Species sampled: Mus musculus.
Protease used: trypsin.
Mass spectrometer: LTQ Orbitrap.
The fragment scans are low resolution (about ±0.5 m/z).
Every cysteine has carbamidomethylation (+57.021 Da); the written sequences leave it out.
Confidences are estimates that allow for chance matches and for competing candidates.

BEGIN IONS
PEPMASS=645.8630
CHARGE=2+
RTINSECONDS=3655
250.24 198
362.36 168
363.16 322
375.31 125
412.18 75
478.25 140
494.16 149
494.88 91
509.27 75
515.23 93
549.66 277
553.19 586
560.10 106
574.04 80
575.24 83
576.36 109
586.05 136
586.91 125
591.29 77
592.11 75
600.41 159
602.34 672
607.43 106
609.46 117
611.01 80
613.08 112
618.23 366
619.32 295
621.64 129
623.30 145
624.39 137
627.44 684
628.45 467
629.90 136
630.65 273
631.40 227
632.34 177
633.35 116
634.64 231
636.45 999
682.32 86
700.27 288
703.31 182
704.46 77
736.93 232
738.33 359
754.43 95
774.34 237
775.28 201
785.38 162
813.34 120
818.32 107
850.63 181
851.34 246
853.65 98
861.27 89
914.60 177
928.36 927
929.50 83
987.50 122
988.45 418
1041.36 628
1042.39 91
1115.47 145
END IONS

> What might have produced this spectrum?
SSQHLFLDLPK(+6.02) (confidence 99%)

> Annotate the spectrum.
y2: 250.24
y3: 363.16
a4: 412.18
y4: 478.25
y8++: 494.88
b5: 553.19
y5: 591.29
y10++: 602.34
precursor-H2O++: 636.45
b6-H2O: 682.32
b6: 700.27
y6: 738.33
a7: 785.38
b7: 813.34
y7: 851.34
b8: 928.36
b8 13C: 929.50
y8: 988.45
b9: 1041.36
b9 13C: 1042.39

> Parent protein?
Methionine--tRNA ligase, cytoplasmic (Mars1, Q68FL6), residues 448 to 458.

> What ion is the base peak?
m/z 636.45 represents precursor-H2O++, namely the whole peptide after loss of water.